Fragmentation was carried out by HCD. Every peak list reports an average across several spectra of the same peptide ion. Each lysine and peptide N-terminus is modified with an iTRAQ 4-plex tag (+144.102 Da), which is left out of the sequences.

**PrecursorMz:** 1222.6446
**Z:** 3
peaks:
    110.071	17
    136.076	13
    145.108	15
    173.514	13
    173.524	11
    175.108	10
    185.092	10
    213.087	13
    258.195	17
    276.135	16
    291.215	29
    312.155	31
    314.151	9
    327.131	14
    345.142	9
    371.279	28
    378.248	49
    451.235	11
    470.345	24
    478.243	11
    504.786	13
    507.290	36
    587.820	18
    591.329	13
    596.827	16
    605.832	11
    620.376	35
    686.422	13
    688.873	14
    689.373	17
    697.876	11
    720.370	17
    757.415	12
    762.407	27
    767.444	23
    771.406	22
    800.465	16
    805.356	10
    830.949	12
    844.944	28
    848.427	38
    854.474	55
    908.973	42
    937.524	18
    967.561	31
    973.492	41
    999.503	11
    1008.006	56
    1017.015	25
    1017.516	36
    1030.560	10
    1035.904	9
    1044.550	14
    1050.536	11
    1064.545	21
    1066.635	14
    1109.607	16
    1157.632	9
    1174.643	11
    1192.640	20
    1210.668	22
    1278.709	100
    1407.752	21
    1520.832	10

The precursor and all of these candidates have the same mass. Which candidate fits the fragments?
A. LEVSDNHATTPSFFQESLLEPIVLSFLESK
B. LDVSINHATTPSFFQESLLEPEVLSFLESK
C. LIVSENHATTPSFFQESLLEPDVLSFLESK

C

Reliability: firm
Marked peaks: 1278.709 = y10 | 1008.006 = b17-18^2 | 854.474 = y6 | 378.248 = y2 | 908.973 = b15^2 | 973.492 = b16^2 | 1017.516 = b17^2+i | 507.290 = y3 | 620.376 = y4 | 312.155 = internal PDV | 967.561 = y7 | 291.215 = y1 | 371.279 = b2 | 844.944 = b14^2 | 762.407 = b13-18^2 | 1017.015 = b17^2 | 470.345 = b3 | 767.444 = y5 | 771.406 = b13^2 | 1210.668 = b10 | 1064.545 = b18-18^2 | 1407.752 = y11 | 1192.640 = b10-18 | 937.524 = b7 | 258.195 = b1 | 689.373 = b12-18^2+i | 110.071 = imm(H) | 276.135 = internal FQ | 1109.607 = b9 | 596.827 = b10-18^2 | 800.465 = b6 | 145.108 = whole tag | 1066.635 = y8 | 327.131 = internal QES-18 | 688.873 = b12-18^2 | 213.087 = internal PD | 591.329 = y9^2 | 686.422 = b5 | 504.786 = b8^2 | 697.876 = b12^2 | 605.832 = b10^2 | 1520.832 = y12 | 185.092 = internal PS | 345.142 = internal QES